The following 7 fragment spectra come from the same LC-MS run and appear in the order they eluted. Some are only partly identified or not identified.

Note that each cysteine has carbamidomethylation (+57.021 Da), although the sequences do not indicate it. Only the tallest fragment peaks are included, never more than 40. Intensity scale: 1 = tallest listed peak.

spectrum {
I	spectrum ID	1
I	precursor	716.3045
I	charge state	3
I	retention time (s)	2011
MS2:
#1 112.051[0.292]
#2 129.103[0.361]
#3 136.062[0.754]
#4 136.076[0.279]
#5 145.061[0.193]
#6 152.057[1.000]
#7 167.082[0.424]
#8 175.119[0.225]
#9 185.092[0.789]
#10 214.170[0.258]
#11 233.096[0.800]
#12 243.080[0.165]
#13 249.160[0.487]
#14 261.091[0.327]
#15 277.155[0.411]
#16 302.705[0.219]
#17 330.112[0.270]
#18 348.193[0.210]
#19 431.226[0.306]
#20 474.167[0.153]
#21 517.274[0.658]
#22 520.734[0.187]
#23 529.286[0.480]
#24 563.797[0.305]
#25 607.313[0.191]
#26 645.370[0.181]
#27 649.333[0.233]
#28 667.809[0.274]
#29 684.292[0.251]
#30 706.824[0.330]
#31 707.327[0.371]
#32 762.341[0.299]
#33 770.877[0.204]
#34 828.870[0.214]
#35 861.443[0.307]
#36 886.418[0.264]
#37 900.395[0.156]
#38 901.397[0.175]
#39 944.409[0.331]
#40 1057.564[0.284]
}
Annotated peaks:
233.096: a2
517.274: y5
529.286: y10++
707.327: y13++ isotope
706.824: y13++
261.091: b2
861.443: y8
431.226: y8++
563.797: y11-H3PO4++
762.341: y14-H2O++
1057.564: y10
330.112: b3-H2O
175.119: y1
607.313: y12-H3PO4++
645.370: y6
243.080: b2-H2O
900.395: y17++
474.167: b5-H2O
Proposed sequence: EMSGSNETSS[Phospho]PVSEKPSASR (0.95)
Modifications: phosphorylation on S10

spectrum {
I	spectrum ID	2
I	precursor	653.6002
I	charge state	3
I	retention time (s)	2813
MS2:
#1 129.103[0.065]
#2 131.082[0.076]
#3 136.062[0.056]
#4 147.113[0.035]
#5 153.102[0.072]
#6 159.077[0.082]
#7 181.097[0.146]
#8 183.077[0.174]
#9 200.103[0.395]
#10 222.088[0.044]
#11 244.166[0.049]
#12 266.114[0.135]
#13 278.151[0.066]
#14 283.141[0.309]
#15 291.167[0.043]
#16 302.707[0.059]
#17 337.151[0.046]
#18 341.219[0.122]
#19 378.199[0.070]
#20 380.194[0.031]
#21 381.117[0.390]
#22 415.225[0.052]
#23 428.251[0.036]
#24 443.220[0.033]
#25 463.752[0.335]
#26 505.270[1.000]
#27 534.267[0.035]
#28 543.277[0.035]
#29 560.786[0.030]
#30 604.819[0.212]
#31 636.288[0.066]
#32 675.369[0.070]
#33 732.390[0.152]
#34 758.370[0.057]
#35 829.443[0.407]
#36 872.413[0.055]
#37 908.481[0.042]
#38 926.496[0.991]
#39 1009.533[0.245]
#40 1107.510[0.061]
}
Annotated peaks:
341.219: y3
159.077: b2
131.082: a2
129.103: y1-H2O
758.370: y7
872.413: y8
244.166: y2
428.251: y4
147.113: y1
543.277: y5
Proposed sequence: SASS[Phospho]DTSEELNSQDSPPK (0.25) or SASSDTS[Phospho]EELNSQDSPPK (0.25) or SAS[Phospho]SDTSEELNSQDSPPK (0.20) or SASSDT[Phospho]SEELNSQDSPPK (0.15)

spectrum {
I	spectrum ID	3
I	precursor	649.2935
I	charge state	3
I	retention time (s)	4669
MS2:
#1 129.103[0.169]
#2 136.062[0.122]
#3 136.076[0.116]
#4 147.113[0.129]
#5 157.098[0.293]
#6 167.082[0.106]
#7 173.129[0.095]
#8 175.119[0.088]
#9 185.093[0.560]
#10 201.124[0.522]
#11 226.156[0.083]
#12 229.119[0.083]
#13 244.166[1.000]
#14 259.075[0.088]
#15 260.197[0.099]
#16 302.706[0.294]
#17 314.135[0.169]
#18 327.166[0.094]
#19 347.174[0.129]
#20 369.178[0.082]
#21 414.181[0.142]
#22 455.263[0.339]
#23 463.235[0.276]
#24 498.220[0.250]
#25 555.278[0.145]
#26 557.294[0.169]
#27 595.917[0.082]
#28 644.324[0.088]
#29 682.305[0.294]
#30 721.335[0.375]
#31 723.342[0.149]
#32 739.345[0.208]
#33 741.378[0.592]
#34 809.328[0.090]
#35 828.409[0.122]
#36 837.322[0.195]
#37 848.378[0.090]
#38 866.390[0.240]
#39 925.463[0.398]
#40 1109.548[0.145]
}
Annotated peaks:
244.166: y2
741.378: y7
925.463: y9
463.235: y9++
498.220: internal PSPTD
739.345: b8-H3PO4
837.322: b8
557.294: y5
314.135: internal PTD
129.103: y1-H2O
555.278: y11++
1109.548: y11
147.113: y1
828.409: y8
809.328: a8
644.324: y6
226.156: y2-H2O
369.178: internal PSPS
Proposed sequence: MGPSSS[Phospho]PIPSPSPSPTDPK (0.60) or MGPSS[Phospho]SPIPSPSPSPTDPK (0.15) or MGPS[Phospho]SSPIPSPSPSPTDPK (0.10)

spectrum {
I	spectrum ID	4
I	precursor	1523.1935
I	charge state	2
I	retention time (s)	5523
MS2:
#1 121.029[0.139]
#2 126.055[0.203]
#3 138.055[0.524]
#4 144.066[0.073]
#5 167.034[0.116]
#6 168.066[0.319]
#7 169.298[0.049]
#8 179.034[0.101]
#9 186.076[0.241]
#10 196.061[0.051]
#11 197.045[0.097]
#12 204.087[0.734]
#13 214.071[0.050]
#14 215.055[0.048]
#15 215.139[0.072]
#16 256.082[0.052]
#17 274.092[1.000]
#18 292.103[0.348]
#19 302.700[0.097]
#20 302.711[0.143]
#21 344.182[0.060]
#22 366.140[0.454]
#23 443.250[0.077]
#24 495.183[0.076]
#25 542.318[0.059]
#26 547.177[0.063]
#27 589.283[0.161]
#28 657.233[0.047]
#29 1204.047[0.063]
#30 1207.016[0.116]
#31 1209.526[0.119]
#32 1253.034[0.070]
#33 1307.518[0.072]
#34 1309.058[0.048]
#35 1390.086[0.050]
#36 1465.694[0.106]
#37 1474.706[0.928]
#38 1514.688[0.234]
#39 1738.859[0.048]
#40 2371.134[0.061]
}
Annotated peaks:
1514.688: prec-NH3++
589.283: y5
443.250: b4
1307.518: y10
215.139: b2
344.182: b3
542.318: b5
1738.859: b18
Proposed sequence: TLEVVSPSQSVTGSAGHTPYYQS[Phospho]PTDEK (0.60)

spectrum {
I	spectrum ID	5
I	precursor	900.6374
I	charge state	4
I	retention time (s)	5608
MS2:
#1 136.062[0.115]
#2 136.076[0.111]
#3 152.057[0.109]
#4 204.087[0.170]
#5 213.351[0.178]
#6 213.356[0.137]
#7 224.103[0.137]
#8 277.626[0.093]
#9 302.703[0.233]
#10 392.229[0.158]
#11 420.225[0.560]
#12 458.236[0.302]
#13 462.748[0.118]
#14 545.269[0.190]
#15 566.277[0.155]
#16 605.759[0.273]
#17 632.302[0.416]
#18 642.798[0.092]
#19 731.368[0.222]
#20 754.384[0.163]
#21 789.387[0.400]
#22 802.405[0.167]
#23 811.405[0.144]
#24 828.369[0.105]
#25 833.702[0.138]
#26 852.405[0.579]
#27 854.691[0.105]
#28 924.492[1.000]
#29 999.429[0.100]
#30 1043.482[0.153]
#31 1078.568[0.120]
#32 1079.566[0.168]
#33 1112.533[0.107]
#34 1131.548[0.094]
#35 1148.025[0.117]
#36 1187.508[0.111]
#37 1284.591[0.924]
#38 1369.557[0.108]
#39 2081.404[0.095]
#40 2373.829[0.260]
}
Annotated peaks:
924.492: b10
852.405: b19-H3PO4++
632.302: y6
458.236: y4
605.759: y12++
731.368: y7
545.269: y5
802.405: y8
754.384: b8
811.405: b9
1078.568: b12
462.748: b10++
1112.533: y12-H3PO4
Proposed sequence: SAGRPDAVGLPGPGGS[Phospho]EDTASDVSEPS[Phospho]GSAVSSPGER (0.20) or SAGRPDAVGLPGPGGS[Phospho]EDTASDVSEPSGS[Phospho]AVSSPGER (0.15) or SAGRPDAVGLPGPGGSEDTASDVS[Phospho]EPSGS[Phospho]AVSSPGER (0.10) or SAGRPDAVGLPGPGGSEDTASDVS[Phospho]EPS[Phospho]GSAVSSPGER (0.10)

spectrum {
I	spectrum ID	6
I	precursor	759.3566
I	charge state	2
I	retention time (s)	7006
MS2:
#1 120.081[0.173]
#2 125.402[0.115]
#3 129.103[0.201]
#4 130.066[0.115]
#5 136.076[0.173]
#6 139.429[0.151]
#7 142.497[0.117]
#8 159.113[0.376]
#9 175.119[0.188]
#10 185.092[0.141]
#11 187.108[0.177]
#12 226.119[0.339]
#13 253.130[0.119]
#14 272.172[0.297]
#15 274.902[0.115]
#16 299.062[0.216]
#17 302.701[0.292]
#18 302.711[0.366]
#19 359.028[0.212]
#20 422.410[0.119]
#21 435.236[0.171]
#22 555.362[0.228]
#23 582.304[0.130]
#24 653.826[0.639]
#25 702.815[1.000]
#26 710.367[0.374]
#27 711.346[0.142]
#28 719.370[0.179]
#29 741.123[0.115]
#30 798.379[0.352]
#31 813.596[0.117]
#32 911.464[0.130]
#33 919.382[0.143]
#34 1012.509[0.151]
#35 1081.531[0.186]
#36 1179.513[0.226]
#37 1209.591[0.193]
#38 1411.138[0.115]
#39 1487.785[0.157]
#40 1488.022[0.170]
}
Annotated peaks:
702.815: y11++
653.826: y11-H3PO4++
710.367: prec-H3PO4++
798.379: y6
226.119: internal PQ
272.172: y2
1179.513: y9
1209.591: y10-H3PO4
175.119: y1
1081.531: y9-H3PO4
136.076: imm(Y)
120.081: imm(F)
435.236: y3
1012.509: y8
919.382: b8-NH3
711.346: y5
911.464: y7
582.304: y4
Proposed sequence: IPQS[Phospho]TLSEFYPR (0.98)
Modifications: phosphorylation on S4
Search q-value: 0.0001

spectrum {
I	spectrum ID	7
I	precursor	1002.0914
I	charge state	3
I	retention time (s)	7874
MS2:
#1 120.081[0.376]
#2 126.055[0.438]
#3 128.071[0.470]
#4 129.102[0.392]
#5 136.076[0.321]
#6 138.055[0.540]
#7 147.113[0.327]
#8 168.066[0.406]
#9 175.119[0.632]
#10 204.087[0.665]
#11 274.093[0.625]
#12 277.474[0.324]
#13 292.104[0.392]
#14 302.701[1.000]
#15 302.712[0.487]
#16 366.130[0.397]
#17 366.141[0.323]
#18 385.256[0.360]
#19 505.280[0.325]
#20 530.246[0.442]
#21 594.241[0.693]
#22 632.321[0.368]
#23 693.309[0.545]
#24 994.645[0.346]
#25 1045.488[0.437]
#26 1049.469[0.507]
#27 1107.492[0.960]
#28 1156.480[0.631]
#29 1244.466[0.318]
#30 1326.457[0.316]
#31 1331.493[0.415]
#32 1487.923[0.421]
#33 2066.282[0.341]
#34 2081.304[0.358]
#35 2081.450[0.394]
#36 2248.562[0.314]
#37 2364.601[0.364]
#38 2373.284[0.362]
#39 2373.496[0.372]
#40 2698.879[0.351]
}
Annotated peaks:
1107.492: y22-H3PO4++
594.241: b5
175.119: y1
1156.480: y22++
693.309: b6
1331.493: y12
366.130: b3
120.081: imm(F)
632.321: y5
385.256: y3
136.076: imm(Y)
1244.466: y11
Proposed sequence: YSDVEVPASVTGYSFASDGDS[Phospho]GTCSPLR (0.40) or YSDVEVPASVTGYSFAS[Phospho]DGDSGTCSPLR (0.35) or YSDVEVPASVTGYSFASDGDSGT[Phospho]CSPLR (0.10)

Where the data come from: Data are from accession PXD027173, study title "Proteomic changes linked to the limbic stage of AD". The specimen is from Homo sapiens. The sample: material: brain tissue, hippocampal formation; clinical group: Alzheimer's disease (Braak stage III-IV); extract: Fe(III)-IMAC phosphopeptide enrichment. Peptides were generated by digestion with trypsin. Acquired on Q Exactive HF with HCD.